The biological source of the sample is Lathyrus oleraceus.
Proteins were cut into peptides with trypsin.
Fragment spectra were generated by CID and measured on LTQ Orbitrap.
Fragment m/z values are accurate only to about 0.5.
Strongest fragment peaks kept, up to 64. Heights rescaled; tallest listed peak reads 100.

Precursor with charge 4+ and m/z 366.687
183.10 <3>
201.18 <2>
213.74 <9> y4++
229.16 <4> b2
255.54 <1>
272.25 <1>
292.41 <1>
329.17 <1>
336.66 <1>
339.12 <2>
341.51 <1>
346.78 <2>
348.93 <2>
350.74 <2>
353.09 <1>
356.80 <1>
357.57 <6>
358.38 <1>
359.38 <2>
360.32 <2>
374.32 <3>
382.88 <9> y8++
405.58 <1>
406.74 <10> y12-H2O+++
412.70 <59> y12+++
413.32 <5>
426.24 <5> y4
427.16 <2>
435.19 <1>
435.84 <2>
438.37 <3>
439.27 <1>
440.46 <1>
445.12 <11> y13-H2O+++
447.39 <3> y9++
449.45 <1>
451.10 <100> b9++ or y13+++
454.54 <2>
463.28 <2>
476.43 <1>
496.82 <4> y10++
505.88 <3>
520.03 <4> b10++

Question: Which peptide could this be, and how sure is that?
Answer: {"LDDKVESGGHPGPR": "99%"}

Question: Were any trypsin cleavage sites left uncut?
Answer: No cut occurred after K4, so the count is 1.

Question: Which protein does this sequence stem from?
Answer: Nitrile-specifier protein 5 (KIW84_010205, A0A9D4YJB3, Pisum sativum), residues 272 to 285.

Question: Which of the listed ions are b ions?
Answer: b2 and b10.

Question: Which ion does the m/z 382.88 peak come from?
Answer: The annotation at m/z 382.88 is y8++, which stands for the last 8 residues (SGGHPGPR), charge 2+.